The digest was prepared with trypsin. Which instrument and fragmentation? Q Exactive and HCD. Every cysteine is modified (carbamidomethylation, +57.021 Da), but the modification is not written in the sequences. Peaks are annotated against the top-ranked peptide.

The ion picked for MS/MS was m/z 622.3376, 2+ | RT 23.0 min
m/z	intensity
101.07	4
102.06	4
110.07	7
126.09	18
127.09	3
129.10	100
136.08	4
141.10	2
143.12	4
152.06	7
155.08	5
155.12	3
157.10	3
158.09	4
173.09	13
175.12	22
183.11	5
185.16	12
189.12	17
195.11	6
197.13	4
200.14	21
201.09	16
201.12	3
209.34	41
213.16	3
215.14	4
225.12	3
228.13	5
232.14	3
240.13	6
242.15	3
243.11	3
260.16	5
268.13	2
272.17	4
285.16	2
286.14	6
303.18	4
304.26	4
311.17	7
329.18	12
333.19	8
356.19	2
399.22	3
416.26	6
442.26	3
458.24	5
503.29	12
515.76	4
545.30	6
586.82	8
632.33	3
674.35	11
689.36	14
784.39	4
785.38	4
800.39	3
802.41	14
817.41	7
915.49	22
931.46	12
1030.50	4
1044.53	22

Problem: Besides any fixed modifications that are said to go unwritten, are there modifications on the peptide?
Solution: Nope.

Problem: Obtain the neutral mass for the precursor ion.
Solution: 1242.661 Da, found by subtracting 1.00728 from the m/z and multiplying the difference by 2.

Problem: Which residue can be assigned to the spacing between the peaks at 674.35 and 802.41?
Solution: It works out to 128.06, which fits glutamine (Q) (residue mass 128.06).

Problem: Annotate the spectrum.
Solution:
- y1, 175.12
- y2, 303.18
- y3, 416.26
- y4, 545.30
- y5, 674.35
- y6, 802.41
- y7, 915.49
- y7^2+, 458.24
- y8, 1044.53
- y9^2+, 586.82
- b2, 200.14
- b3, 329.18
- b4, 442.26
- y1-NH3, 158.09
- y6-H2O, 784.39
- y6-NH3, 785.38
- b2-NH3, 183.11
- b3-H2O, 311.17
- imm. Q, 101.07
- imm. E, 102.06

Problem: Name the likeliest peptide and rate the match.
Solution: AKELQEELQR
Confidence in the match: very high, 99%
Runners-up: none in contention

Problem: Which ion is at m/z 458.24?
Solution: For m/z 458.24, the assignment is y7^2+: the last 7 residues (LQEELQR), charge 2+.

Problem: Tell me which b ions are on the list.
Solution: b2, b3 and b4.